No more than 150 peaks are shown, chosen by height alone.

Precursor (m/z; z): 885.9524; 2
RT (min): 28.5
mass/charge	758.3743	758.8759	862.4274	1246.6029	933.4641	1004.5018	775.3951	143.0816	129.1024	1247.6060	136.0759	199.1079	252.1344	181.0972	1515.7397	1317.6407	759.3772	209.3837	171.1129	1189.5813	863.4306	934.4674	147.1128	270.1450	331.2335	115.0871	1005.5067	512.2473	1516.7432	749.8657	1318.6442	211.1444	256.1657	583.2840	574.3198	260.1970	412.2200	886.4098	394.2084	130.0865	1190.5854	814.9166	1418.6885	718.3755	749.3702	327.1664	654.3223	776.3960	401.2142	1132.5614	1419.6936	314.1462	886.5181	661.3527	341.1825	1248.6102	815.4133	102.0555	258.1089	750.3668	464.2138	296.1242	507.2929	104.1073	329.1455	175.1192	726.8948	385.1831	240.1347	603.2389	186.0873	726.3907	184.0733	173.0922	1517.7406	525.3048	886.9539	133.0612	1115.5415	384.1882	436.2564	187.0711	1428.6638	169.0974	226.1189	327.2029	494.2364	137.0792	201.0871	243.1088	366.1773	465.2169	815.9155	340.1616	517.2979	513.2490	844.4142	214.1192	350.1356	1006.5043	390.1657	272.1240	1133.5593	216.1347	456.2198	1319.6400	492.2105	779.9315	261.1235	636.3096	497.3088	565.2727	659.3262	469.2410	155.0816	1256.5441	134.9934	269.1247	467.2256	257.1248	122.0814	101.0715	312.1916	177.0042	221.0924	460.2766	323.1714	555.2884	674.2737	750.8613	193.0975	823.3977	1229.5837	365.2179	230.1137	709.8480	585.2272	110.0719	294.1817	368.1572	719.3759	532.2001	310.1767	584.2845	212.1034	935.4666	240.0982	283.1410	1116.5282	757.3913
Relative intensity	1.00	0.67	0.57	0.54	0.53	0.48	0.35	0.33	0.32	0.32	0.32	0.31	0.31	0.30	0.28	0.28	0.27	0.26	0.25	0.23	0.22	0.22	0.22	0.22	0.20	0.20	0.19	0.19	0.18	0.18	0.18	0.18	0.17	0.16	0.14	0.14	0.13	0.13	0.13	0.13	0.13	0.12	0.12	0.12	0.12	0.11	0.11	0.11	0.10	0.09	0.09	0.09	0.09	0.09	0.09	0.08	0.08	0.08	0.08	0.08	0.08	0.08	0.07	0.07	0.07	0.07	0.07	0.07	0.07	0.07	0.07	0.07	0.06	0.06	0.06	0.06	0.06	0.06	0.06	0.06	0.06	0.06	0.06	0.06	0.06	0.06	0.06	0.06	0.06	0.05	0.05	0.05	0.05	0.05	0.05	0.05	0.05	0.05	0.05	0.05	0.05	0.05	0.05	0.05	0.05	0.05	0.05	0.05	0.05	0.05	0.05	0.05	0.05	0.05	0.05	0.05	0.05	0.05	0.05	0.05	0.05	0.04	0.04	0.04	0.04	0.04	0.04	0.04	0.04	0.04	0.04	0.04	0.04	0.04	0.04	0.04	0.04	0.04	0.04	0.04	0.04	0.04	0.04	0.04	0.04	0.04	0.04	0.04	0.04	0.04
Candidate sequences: {"AALPTAGGQAASGGSGGEALK": "almost certain"}
Formula: C73H123N23O28
Explained intensity: 76%
Bonds covered: 19 of 20
Precursor neutral mass: 1769.890 Da
Marked peaks:
101.07 → imm. Q
102.06 → imm. E
115.09 → a2
129.10 → y1-H2O
130.09 → y1-NH3
143.08 → b2
147.11 → y1
155.08 → internal-TA-H2O
171.11 → internal-PT-CO
173.09 → internal-TA
181.10 → internal-PT-H2O
186.09 → internal-GQ
187.07 → internal-GE
199.11 → internal-PT
201.09 → internal-EA
211.14 → internal-LP
212.10 → internal-TAG-H2O
230.11 → internal-TAG
240.10 → internal-GEA-H2O
243.11 → internal-GGQ
252.13 → internal-PTA-H2O
256.17 → b3
257.12 → internal-GQA
258.11 → internal-GEA
260.20 → y2
270.15 → internal-PTA
294.18 → internal-LPT-H2O
312.19 → internal-LPT
314.15 → internal-AGGQ
327.17 → internal-PTAG
331.23 → y3
384.19 → internal-PTAGG
436.26 → b5-H2O
460.28 → y4
494.24 → y12-NH3++
497.31 → a6
507.29 → b6-H2O
512.25 → internal-PTAGGQ
513.25 → internal-PTAGGQ isotope
517.30 → y5
525.30 → b6
574.32 → y6
659.33 → y16++
661.35 → y7
709.85 → y17++
718.38 → y8
719.38 → y8 isotope
749.37 → y18-H2O++
749.87 → y18-NH3++
750.37 → y18-NH3++ isotope
757.39 → y9-H2O
758.37 → y18++
758.88 → y18++ isotope
759.38 → y18++ 2nd isotope
775.40 → y9
776.40 → y9 isotope
814.92 → y19++
815.41 → y19++ isotope
815.92 → y19++ 2nd isotope
844.41 → y10-H2O
862.43 → y10
863.43 → y10 isotope
933.46 → y11
934.47 → y11 isotope
935.47 → y11 2nd isotope
1004.50 → y12
1005.51 → y12 isotope
1006.50 → y12 2nd isotope
1115.54 → y13-NH3
1132.56 → y13
1133.56 → y13 isotope
1189.58 → y14
1190.59 → y14 isotope
1229.58 → y15-NH3
1246.60 → y15
1247.61 → y15 isotope
1248.61 → y15 2nd isotope
1317.64 → y16
1318.64 → y16 isotope
1319.64 → y16 2nd isotope
1418.69 → y17
1419.69 → y17 isotope
1515.74 → y18
1516.74 → y18 isotope
1517.74 → y18 2nd isotope

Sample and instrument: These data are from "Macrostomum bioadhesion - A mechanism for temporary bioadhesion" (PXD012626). The sample is from Macrostomum lignano. Sample details: strain: DV1. The digestion used trypsin. Instrument used: Q Exactive. Fragmentation used: HCD.